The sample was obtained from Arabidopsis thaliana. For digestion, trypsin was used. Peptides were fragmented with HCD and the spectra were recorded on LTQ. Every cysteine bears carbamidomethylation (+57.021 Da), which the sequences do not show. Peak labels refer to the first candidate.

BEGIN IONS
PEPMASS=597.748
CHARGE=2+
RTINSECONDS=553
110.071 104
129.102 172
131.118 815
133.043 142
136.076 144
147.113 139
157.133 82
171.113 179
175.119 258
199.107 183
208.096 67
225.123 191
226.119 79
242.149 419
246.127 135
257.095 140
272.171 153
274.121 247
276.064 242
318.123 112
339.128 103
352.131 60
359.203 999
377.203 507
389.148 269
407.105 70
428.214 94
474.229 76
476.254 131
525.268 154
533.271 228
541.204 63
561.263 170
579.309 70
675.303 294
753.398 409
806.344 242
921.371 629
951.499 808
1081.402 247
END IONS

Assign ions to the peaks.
[(133.043, "immonium C(cam)"), (175.119, "y1"), (246.127, "a2"), (274.121, "b2"), (359.203, "y3"), (389.148, "b3"), (407.105, "CDM internal"), (474.229, "y4"), (541.204, "y9++"), (561.263, "y5"), (675.303, "y6"), (806.344, "y7"), (921.371, "y8"), (1081.402, "y9")]

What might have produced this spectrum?
1. ICDMNSDPSR (0.99)

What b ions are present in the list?
b2 and b3.